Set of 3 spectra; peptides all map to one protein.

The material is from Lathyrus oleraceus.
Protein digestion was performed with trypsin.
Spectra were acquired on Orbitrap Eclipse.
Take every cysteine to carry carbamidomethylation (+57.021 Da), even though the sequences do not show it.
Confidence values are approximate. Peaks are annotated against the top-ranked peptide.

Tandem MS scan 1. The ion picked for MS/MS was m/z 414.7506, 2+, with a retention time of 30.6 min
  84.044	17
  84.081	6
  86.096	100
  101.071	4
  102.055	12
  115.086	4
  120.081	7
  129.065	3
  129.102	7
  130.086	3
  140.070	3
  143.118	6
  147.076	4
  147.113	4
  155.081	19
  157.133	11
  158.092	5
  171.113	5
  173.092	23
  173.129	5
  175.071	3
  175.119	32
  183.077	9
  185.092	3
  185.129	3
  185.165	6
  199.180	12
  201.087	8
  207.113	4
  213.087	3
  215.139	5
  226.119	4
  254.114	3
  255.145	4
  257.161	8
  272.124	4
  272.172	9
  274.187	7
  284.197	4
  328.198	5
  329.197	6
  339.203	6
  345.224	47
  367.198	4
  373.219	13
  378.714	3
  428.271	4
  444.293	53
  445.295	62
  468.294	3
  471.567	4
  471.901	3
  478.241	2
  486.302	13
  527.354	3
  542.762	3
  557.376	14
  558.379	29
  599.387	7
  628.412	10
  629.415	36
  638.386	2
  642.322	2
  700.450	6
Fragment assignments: 86.096 (immonium L/I), 444.293 (y4), 345.224 (y3), 175.119 (y1), 173.092 (a2), 84.044 (immonium E-18), 557.376 (y5), 102.055 (a1), 157.133 (int(AL-28)), 628.412 (y6), 183.077 (b2-18), 201.087 (b2), 257.161 (y2-17), 274.187 (y2), 143.118 (int(VA-28)), 328.198 (y3-17), 158.092 (y1-17), 171.113 (int(VA)), 367.198 (b4-18), 272.124 (b3), 284.197 (int(ALV)), 254.114 (b3-18), 185.129 (int(AL))
Assignment: EAALVAVR (confidence 0.99)

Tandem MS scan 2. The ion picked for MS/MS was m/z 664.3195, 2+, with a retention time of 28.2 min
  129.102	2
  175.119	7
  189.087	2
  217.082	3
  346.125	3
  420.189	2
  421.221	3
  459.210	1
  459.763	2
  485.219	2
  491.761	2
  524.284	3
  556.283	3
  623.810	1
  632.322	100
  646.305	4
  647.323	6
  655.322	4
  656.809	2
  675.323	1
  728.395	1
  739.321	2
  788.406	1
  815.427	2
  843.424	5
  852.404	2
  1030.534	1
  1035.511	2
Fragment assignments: 632.322 (precursor-64(2+)), 175.119 (y1), 843.424 (b7), 421.221 (y3-64), 524.284 (y8-64(2+)), 556.283 (y8(2+)), 217.082 (b2), 346.125 (b3), 815.427 (a7), 189.087 (a2), 485.219 (y3), 459.763 (y7-64(2+)), 852.404 (y6-17), 491.761 (y7(2+)), 739.321 (y5-17), 459.210 (b4), 728.395 (b6)
Assignment: SEELIRDM[+15.9949]YR (confidence 0.99)

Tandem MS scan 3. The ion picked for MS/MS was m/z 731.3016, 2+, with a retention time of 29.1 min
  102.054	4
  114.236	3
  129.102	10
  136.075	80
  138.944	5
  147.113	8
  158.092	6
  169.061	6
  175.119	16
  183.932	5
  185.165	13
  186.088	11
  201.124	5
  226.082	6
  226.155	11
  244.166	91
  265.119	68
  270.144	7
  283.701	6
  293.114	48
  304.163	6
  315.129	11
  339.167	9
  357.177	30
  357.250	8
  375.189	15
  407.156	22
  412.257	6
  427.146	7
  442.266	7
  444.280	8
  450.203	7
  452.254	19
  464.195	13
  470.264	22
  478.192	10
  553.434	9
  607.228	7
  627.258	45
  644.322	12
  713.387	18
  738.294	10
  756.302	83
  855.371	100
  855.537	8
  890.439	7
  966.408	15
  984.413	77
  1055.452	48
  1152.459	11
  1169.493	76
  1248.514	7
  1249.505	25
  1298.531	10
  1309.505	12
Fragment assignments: 855.371 (y6), 756.302 (y5), 136.075 (immonium Y), 984.413 (y7), 1169.493 (y9), 265.119 (a2), 1055.452 (y8), 293.114 (b2), 627.258 (y4), 407.156 (b3), 175.119 (y1), 966.408 (y7-18), 464.195 (y3), 186.088 (int(NA)), 1152.459 (y9-17), 315.129 (int(ENA)), 478.192 (b4), 738.294 (y5-18), 1298.531 (y10), 450.203 (a4), 158.092 (y1-17), 304.163 (y2), 102.054 (immonium E)
Assignment: YENAEVEYCER (confidence 0.99)

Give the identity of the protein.
Inactive ATP-dependent zinc metalloprotease FTSHI 1 (KIW84_070709, A0A9D4VH19, Pisum sativum).

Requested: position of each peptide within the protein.
EAALVAVR (629-636), YENAEVEYCER (690-700), SEELIRDMYR (830-839).

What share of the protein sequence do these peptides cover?
29 of its 912 residues (3%).